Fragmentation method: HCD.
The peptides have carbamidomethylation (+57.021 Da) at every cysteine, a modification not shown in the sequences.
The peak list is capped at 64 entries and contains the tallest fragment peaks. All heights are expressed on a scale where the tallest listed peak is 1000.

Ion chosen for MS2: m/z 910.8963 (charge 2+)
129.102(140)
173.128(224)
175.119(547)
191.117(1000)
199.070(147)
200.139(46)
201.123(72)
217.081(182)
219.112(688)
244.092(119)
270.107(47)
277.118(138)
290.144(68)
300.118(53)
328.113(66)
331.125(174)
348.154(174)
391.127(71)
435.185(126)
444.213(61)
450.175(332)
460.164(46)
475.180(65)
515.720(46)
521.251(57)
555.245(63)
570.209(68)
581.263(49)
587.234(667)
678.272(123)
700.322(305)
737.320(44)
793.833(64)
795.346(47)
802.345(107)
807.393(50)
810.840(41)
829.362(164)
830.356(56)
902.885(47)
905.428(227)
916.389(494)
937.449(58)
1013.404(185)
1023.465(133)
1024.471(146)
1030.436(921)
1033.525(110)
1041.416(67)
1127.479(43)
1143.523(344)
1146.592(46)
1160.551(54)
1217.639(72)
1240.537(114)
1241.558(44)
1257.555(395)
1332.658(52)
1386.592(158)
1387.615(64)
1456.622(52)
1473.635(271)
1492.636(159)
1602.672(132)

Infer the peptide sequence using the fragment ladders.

The neutral mass calculated from the precursor m/z 910.8963 and charge 2+ is 1819.778 Da.

y series, read from the C-terminus, beginning at water plus a proton (19.018):
y1 175.119: +156.101 = R
y2 290.144: +115.025 = D
y3 450.175: +160.031 = C(+57.02)
y4 587.234: +137.059 = H
y5 700.322: +113.088 = L/I
y6 829.362: +129.040 = E
y7 916.389: +87.027 = S
y8 1030.436: +114.047 = N
y9 1143.523: +113.087 = L/I
y10 1257.555: +114.032 = N
y11 1386.592: +129.037 = E
y12 1473.635: +87.043 = S
y13 1602.672: +129.037 = E
Step from the last y ion to MH+: 218.11 = a gap (could be A + F, in either order)

b series, reading in from the N-terminus, initial value a proton (1.007):
b2 219.112: +218.105 = a gap (could be A + F, in either order)
b3 348.154: +129.042 = E
b4 435.185: +87.031 = S
b6 678.272: +243.087 = a gap (could be D + Q, or E + N, or G + W, in either order)

Combined: <gap 218.105>ESENLNSELHCDR. These steps give only the mass of each gap. Read L as L or I.

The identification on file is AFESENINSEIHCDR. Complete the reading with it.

- AF: calculated 218.106, observed 218.105
The whole peptide comes to 1819.780 Da, against 1819.778 measured.

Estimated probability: 0.99
Explained peaks:
y1: 175.119
a2: 191.117
int(ES-H2O): 199.070
int(ES): 217.081
b2: 219.112
int(EN): 244.092
int(FE): 277.118
y2: 290.144
int(SEN): 331.125
b3: 348.154
b4: 435.185
y3: 450.175
int(ESEN): 460.164
y8^2+: 515.720
y4-NH3: 570.209
y4: 587.234
b6: 678.272
y5: 700.322
y12^2+: 737.320
y6: 829.362
y7: 916.389
y8-NH3: 1013.404
y8: 1030.436
y9: 1143.523
y10-NH3: 1240.537
y10: 1257.555
y11: 1386.592
y12-NH3: 1456.622
y12: 1473.635
y13: 1602.672
Apparently also in the isolation window: TCEVDALKGTNESLER, charge 2, m/z 911.43; its peaks: b3 391.127, y8 905.428, y9 1033.525, y11 1217.639